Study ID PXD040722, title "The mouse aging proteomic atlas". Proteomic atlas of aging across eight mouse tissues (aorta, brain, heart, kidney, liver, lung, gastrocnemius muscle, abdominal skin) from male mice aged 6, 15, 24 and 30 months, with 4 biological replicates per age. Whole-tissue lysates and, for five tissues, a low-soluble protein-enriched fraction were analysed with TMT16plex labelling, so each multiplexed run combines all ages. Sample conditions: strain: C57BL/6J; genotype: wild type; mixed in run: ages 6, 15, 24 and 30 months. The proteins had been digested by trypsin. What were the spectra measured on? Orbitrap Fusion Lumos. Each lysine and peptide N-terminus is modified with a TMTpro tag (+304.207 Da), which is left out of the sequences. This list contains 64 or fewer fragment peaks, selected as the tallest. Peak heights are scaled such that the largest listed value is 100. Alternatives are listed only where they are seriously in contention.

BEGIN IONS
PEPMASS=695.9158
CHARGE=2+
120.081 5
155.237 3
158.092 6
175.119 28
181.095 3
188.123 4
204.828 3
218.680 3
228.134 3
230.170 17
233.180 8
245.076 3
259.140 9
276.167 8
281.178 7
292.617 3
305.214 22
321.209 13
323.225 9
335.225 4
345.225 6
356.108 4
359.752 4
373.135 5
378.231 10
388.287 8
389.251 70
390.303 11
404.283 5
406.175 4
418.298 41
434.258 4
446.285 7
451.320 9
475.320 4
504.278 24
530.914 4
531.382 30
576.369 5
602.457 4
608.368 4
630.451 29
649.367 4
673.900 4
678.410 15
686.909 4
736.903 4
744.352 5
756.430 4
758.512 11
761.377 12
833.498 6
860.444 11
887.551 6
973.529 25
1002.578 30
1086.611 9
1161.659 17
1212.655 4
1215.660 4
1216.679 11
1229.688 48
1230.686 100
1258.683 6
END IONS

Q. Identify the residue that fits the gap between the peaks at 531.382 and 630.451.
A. The residue mass of valine (V) is 99.068, which matches the gap of 99.069.

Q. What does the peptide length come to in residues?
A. 9 residues long.

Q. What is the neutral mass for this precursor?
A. Subtract 1.00728 from the m/z and multiply the result by 2: 1389.817 Da.

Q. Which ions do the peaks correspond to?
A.
175.119  y1
276.167  y2
389.251  y3
504.278  y4
761.377  y6
860.444  y7
973.529  y8
418.298  b1
531.382  b2
630.451  b3
758.512  b4
887.551  b5
1002.578  b6
158.092  y1-NH3
259.140  y2-NH3
744.352  y6-NH3
390.303  a1
602.457  a3
686.909  parent-H2O^2
228.134  internal VQ
245.076  internal ED
373.135  internal QED
305.214  tag ion

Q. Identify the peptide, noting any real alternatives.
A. LLVQEDLTR
Match probability: 99%

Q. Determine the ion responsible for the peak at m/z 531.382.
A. For m/z 531.382, the assignment is b2: the first 2 residues (LL), charge 1+.

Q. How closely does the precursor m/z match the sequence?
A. Calculation gives m/z 695.9149, hence an error of +1.3 ppm.

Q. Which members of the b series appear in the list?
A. b1, b2, b3, b4, b5 and b6.

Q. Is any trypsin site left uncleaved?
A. No, none.